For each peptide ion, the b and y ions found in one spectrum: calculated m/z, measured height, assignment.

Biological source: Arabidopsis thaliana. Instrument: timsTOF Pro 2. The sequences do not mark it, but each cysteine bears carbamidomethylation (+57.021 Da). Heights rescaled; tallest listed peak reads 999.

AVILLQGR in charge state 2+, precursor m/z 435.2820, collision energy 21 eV
360.199 921 y3+
397.281 999 b4+
473.283 967 y4+
586.367 644 y5+
699.451 599 y6+

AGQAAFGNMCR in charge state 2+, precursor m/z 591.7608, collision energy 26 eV
257.124 787 b3+
328.162 768 b4+
399.199 562 b5+
466.190 450 y3+
580.233 774 y4+
637.254 575 y5+
784.323 549 y6+
855.360 999 y7+
926.397 943 y8+

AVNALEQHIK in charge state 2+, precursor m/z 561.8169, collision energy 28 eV
260.197 458 y2+
285.156 741 b3+
397.256 451 y3+
469.277 129 b5+
525.314 960 y4+
654.357 677 y5+
767.441 999 y6+
838.478 864 y7+
863.437 483 b8+
952.521 651 y8+
976.521 458 b9+

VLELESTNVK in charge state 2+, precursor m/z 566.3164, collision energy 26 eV
548.304 999 y5+
677.346 893 y6+
790.430 787 y7+
919.473 987 y8+
985.520 811 b9+
1032.557 976 y9+

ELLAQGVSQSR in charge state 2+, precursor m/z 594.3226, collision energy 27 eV
390.210 374 y3+
477.242 577 y4+
576.310 601 y5+
633.331 528 y6+
711.404 999 b7+
761.390 520 y7+

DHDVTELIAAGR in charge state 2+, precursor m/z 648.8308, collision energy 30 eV
253.093 999 b2+
368.120 765 b3+
374.215 757 y4+
467.188 414 b4+
487.299 468 y5+
600.383 734 y6+
697.279 944 b6+
729.425 78 y7+
810.363 343 b7+
830.473 617 y8+
923.447 390 b8+
929.541 242 y9+
994.484 468 b9+
1044.568 375 y10+
1065.521 437 b10+

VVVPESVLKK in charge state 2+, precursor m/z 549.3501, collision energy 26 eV
388.292 460 y3+
487.360 309 y4+
574.392 630 y5+
611.340 666 b6+
703.435 612 y6+
710.408 266 b7+
800.488 999 y7+
899.556 551 y8+
998.624 139 y9+

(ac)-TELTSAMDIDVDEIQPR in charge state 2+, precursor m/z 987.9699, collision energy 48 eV
272.172 896 y2+
386.192 784 b3+
400.230 843 y3+
487.240 621 b4+
513.314 725 y4+
642.357 718 y5+
757.384 333 y6+
776.349 429 b7+
856.452 170 y7+
971.479 148 y8+
1004.461 259 b9+
1084.563 333 y9+
1199.590 355 y10+
1330.631 999 y11+
1401.668 185 y12+
1488.700 799 y13+

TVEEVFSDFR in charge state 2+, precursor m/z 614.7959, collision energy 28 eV
437.214 999 y3+
671.315 804 y5+
770.383 382 y6+
899.426 630 y7+
1028.468 684 y8+

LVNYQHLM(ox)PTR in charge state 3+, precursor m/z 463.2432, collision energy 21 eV
213.160 487 b2+
373.219 580 y3+
385.703 556 y6++
520.255 467 y4+
531.263 370 y8++
556.781 620 b9++
588.285 999 y9++
633.339 395 y5+
637.819 653 y10++
770.398 475 y6+
898.456 222 y7+
1015.503 36 b8+

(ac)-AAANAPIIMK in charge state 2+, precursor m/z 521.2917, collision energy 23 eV
370.172 549 b4+
441.209 786 b5+
504.321 868 y4+
601.374 696 y5+
672.411 999 y6+
786.454 279 y7+
857.491 925 y8+
928.528 360 y9+

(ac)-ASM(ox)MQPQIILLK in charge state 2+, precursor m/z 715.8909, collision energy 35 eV
348.122 879 b3+
373.281 835 y3+
479.163 266 b4+
486.365 999 y4+
599.449 670 y5+
824.560 531 y7+
952.619 291 y8+
1083.659 600 y9+
1230.695 613 y10+